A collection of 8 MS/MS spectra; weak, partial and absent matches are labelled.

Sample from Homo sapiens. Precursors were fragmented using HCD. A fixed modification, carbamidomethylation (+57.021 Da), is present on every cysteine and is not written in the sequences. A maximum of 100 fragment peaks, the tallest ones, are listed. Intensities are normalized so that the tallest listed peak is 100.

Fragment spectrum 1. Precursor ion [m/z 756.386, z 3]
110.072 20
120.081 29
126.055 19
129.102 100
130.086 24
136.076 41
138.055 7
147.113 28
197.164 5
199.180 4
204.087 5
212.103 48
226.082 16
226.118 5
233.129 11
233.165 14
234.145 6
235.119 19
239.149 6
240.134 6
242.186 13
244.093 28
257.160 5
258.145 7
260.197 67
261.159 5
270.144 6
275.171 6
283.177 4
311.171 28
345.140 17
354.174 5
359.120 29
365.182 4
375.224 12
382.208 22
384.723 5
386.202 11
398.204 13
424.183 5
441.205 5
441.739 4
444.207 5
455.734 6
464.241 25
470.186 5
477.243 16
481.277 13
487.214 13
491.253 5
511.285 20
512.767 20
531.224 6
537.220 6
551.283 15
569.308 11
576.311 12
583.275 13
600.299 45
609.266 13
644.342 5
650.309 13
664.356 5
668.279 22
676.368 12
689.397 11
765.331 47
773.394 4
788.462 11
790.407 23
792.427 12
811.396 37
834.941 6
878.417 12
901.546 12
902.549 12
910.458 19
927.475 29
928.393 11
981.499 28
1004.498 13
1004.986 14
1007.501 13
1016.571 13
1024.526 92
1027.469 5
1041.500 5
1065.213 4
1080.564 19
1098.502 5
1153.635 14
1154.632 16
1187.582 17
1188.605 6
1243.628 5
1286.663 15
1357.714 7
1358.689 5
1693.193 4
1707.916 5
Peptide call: KNEDIPNVAVYPHNGMIDLK
Match confidence: 99%
Identified fragments:
ion	m/z
Imm-H	110.072
y1-H2O	129.102
y1-NH3	130.086
Imm-Y	136.076
y1	147.113
int. PN	212.103
int. NE-H2O	226.082
b2-NH3	226.118
int. PH	235.119
y2-H2O	242.186
int. NE	244.093
y2	260.197
int. PNV	311.171
b3-H2O	354.174
int. NED	359.120
y3	375.224
int. PNVA	382.208
b8(2+)	455.734
y8(2+)	464.241
b4-NH3	470.186
int. PNVAV	481.277
b4	487.214
b9(2+)	491.253
y9(2+)	512.767
b5-NH3	583.275
b5	600.299
int. PNVAVY	644.342
int. PHNGMI	650.309
y6	676.368
y7-NH3	773.394
y7	790.407
b7	811.396
b8	910.458
y8	927.475
b9	981.499
b18(2+)	1004.498
y9-NH3	1007.501
y9	1024.526
b10	1080.564
y10	1187.582
b11	1243.628
y11	1286.663
y12	1357.714

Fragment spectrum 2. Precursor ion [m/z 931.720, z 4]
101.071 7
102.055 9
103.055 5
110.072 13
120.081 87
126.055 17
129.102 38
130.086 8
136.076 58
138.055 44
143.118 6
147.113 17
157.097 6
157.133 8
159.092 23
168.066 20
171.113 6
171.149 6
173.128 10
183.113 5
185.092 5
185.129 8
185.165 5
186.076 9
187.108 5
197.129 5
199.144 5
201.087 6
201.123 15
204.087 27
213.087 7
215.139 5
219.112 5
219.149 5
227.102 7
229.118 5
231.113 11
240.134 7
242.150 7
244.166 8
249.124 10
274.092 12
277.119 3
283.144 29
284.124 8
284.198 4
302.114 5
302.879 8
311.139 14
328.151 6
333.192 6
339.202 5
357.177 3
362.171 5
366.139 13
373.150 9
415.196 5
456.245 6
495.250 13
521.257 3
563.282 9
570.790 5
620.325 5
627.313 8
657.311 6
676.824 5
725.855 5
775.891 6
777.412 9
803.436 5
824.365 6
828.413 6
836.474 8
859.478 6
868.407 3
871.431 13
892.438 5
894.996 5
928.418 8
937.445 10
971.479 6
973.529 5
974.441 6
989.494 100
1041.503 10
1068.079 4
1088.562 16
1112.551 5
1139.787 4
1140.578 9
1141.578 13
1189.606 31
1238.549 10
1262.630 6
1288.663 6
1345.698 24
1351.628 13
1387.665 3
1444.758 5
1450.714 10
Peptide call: YFPETWIWELVAVNSSGVAEVGVTVPDTITEWK as its M+1 isotope
Match confidence: 60%
Other possibilities: YFPETWIWELVAVN(deam)SSGVAEVGVTVPDTITEWK, 30%
Identified fragments (best match):
ion	m/z
Imm-E	102.055
Imm-F	120.081
y1-H2O	129.102
y1-NH3	130.086
Imm-Y	136.076
int. VA-CO	143.118
y1	147.113
int. GV	157.097
Imm-W	159.092
int. VA	171.113
int. VT-CO	173.128
int. VT-H2O	183.113
int. PD-CO	185.092
int. VP	197.129
int. AE	201.087
int. VT	201.123
int. PD	213.087
int. TI	215.139
int. PE	227.102
int. EV	229.118
a2	283.144
int. LVA	284.198
b2	311.139
int. PET	328.151
y2	333.192
int. GVAE	357.177
y8(2+)	495.250
y4	563.282
int. PETWI	627.313
int. PDTITE	657.311
y6	777.412
b6	824.365
y7	892.438
b7	937.445
y8-H2O	971.479
y8	989.494
y9	1088.562
y10	1189.606
y12	1345.698
y13	1444.758

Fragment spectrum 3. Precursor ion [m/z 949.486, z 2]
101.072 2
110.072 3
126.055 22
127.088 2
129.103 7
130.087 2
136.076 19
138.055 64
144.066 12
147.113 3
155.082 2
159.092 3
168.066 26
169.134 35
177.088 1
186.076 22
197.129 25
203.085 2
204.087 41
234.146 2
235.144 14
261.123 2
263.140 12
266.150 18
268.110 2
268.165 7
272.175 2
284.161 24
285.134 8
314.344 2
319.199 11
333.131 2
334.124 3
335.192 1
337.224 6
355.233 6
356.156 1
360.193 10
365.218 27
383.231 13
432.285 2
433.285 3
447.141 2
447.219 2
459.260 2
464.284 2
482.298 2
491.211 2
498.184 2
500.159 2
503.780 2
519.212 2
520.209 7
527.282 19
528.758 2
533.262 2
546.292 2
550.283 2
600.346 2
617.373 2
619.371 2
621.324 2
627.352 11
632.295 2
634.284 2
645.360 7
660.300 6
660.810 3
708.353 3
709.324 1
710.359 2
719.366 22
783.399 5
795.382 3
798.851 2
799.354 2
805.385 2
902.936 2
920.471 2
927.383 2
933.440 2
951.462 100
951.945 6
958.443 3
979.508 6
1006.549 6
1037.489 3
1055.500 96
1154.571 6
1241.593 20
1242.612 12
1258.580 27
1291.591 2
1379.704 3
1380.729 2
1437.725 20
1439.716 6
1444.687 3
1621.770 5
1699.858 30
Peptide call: (ac)-RVYPVSVPYSSAQSTSK
Match confidence: 99%
Identified fragments:
ion	m/z
Imm-Q	101.072
y1-H2O	129.103
y1-NH3	130.087
Imm-Y	136.076
y1	147.113
y2	234.146
int. PVS-H2O	266.150
int. PVS	284.161
y3	335.192
int. VYP	360.193
int. PVSV	383.231
int. VYPV	459.260
y5-NH3	533.262
y5	550.283
y6	621.324
int. PYSSAQ	634.284
y7	708.353
y14-H2O(2+)	710.359
y14(2+)	719.366
y8	795.382
y9	958.443
y10-H2O	1037.489
y10	1055.500
y11	1154.571
y12	1241.593
y14	1437.725
y16	1699.858

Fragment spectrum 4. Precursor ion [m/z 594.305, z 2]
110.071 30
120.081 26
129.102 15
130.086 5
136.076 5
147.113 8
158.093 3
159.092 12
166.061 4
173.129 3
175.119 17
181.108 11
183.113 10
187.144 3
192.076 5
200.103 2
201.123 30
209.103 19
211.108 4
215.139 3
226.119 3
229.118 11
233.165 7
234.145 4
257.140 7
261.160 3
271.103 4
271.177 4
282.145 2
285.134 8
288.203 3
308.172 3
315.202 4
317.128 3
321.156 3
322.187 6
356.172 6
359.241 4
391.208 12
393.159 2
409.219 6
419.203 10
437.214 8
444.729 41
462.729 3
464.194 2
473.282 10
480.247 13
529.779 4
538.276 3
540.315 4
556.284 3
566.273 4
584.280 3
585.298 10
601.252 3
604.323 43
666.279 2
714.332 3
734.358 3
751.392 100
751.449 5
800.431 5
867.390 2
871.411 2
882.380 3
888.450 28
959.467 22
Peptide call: EVAHFMNALR
Match confidence: 99%
Identified fragments:
ion	m/z
Imm-H	110.071
Imm-F	120.081
y1-NH3	158.093
y1	175.119
int. AH-CO	181.108
a2	201.123
int. AH	209.103
b2-H2O	211.108
b2	229.118
int. HF-CO	257.140
y2-NH3	271.177
b3-H2O	282.145
int. HF	285.134
y2	288.203
int. VAH	308.172
int. MNA	317.128
int. AHF	356.172
y3	359.241
int. FMN	393.159
a4	409.219
b4-H2O	419.203
b4	437.214
y7(2+)	444.729
int. FMNA	464.194
y4	473.282
y8(2+)	480.247
y9(2+)	529.779
a5	556.284
b5-H2O	566.273
b5	584.280
precursor-H2O(2+)	585.298
y5	604.323
y6-NH3	734.358
y6	751.392
y7	888.450

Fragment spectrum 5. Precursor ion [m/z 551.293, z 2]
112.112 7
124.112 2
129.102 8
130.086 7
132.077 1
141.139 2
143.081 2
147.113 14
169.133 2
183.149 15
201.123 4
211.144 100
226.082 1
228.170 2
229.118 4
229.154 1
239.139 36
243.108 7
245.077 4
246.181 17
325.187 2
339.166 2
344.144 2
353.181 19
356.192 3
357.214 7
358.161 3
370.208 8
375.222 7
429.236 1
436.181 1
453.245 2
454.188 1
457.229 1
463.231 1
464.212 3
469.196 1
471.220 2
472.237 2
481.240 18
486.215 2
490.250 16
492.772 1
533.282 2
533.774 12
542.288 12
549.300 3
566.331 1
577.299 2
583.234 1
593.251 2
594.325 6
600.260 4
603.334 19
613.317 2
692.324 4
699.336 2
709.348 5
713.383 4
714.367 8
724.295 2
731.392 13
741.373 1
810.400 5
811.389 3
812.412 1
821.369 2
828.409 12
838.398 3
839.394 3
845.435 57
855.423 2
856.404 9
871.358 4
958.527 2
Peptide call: (ac)-TLNQIDEVK
Match confidence: 99%
Identified fragments:
ion	m/z
y1-H2O	129.102
y1-NH3	130.086
y1	147.113
int. ID-CO	201.123
y2-H2O	228.170
int. ID	229.118
a2	229.154
b2-H2O	239.139
int. NQ	243.108
int. DE	245.077
y2	246.181
int. DEV	344.144
b3-H2O	353.181
int. LNQ	356.192
y3-H2O	357.214
int. IDE	358.161
y3	375.222
int. IDEV	457.229
int. NQID	471.220
y4-H2O	472.237
b4-H2O	481.240
y4	490.250
precursor-H2O(2+)	542.288
b5-H2O	594.325
y5	603.334
b6-H2O	709.348
y6-H2O	713.383
y6-NH3	714.367
y6	731.392
y7-NH3	828.409
b7-H2O	838.398
b7-H2O iso1	839.394
y7	845.435
b7	856.404
y8	958.527

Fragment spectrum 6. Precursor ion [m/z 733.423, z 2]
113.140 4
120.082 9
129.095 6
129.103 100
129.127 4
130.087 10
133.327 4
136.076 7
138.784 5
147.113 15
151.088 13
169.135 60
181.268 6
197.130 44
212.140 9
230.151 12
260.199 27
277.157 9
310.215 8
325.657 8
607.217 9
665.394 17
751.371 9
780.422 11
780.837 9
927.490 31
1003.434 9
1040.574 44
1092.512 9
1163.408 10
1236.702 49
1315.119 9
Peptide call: KTPVLFDIYEIK
Match confidence: 99%
Identified fragments:
ion	m/z
Imm-F	120.082
y1-H2O	129.103
y1-NH3	130.087
Imm-Y	136.076
y1	147.113
int. PV-CO	169.135
int. PV	197.130
b2-H2O	212.140
b2	230.151
y2	260.199
int. IY	277.157
int. PVL	310.215
y5	665.394
y6	780.422
y7	927.490
y8	1040.574
y10	1236.702

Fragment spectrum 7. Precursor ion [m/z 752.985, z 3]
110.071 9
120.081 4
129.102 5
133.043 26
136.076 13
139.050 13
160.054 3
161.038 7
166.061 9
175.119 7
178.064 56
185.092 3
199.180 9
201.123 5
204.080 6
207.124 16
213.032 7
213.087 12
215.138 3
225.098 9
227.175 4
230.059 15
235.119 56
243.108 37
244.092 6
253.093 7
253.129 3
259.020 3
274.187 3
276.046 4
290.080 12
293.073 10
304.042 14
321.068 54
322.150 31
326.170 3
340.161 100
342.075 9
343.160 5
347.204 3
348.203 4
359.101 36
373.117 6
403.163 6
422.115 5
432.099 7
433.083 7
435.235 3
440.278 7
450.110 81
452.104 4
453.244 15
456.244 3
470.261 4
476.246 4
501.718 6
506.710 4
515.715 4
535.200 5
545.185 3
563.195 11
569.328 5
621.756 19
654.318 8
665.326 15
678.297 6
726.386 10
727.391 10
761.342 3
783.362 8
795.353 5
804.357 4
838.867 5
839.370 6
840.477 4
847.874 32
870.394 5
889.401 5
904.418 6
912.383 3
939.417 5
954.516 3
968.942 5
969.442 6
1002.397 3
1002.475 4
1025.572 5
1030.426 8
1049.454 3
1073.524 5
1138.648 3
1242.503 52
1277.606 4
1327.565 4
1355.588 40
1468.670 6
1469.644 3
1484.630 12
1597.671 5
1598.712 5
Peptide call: CCELPGLRDDESCPDLPHS
Match confidence: 99%
Identified fragments:
ion	m/z
Imm-H	110.071
a1	133.043
int. PD-CO	185.092
int. PH-CO	207.124
int. PD	213.087
y2-H2O	225.098
int. PH	235.119
y2	243.108
int. CE	290.080
a2	293.073
b2	321.068
y3-H2O	322.150
int. PDL	326.170
y3	340.161
int. LPH	348.203
int. CPD	373.117
int. CEL	403.163
a3	422.115
b3-H2O	432.099
y4-H2O	435.235
b3	450.110
y4	453.244
a4	535.200
b4-H2O	545.185
b4	563.195
int. PGLRDD	654.318
y6	665.326
y15-H2O(2+)	838.867
y15-H2O(2+) iso1	839.370
y15(2+)	847.874
y16(2+)	904.418
y8	912.383
y17(2+)	968.942
y17(2+) iso1	969.442
Further peaks fit a co-eluting peptide: EVGFALQEDQDVR, charge 2, m/z 753.37; its peaks: y1 175.119, y2 274.187, y6 761.342, y7 889.401, y9 1073.524, y11 1277.606

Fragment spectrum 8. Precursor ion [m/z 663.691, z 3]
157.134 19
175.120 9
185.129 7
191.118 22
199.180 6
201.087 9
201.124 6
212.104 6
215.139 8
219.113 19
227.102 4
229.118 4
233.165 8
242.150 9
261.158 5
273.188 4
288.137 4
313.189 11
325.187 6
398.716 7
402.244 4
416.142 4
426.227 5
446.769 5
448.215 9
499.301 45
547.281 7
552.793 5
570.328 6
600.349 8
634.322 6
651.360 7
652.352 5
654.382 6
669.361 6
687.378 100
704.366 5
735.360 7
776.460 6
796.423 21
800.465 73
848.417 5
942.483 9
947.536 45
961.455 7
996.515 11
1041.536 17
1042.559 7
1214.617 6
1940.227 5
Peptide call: ALQWTLDNVFLSTPNLR as its M+1 isotope
Match confidence: 90%
Identified fragments:
ion	m/z
a2	157.134
y1	175.120
b2	185.129
int. LS	201.124
int. PN	212.104
int. TL	215.139
int. LD	229.118
int. LQ	242.150
int. WT	288.137
b3	313.189
int. PNL	325.187
y3	402.244
y4	499.301
y5	600.349
y6	687.378
y7	800.465
y8	947.536
b9	1041.536